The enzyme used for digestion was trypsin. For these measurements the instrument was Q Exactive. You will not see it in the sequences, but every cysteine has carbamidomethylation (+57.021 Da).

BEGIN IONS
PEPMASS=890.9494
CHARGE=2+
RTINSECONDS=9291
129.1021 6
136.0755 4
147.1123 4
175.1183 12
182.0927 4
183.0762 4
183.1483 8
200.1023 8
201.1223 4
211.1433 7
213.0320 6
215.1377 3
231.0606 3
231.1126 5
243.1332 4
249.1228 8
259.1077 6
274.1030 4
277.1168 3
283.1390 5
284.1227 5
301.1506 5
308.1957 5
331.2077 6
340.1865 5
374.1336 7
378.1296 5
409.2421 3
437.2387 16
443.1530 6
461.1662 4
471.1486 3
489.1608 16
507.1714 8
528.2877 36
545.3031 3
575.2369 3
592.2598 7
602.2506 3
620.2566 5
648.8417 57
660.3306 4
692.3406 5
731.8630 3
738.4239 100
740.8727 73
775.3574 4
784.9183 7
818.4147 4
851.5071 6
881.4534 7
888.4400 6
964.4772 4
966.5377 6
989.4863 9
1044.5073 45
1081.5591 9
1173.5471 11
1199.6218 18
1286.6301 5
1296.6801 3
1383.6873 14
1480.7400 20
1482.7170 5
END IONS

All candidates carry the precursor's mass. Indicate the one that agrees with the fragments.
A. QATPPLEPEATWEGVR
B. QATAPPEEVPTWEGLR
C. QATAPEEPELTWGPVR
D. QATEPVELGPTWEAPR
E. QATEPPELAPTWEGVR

A, i.e. QATPPLEPEATWEGVR. The number of matched b and y ions is 12 for A, 5 for B, 5 for C, 5 for D and 6 for E.

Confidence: confident, 99%
Peaks accounted for:
175.1183: y1
331.2077: y3
818.4147: y7
1044.5073: y9
1173.5471: y10
1286.6301: y11
1383.6873: y12
692.3406: y12²⁺
1480.7400: y13
740.8727: y13²⁺
200.1023: b2
301.1506: b3
731.8630: y13-H2O²⁺
182.0927: b2-H2O
183.0762: b2-NH3
283.1390: b3-H2O
284.1227: b3-NH3
308.1957: PPL internal
340.1865: PLE internal
409.2421: TPPL internal
437.2387: PPLE internal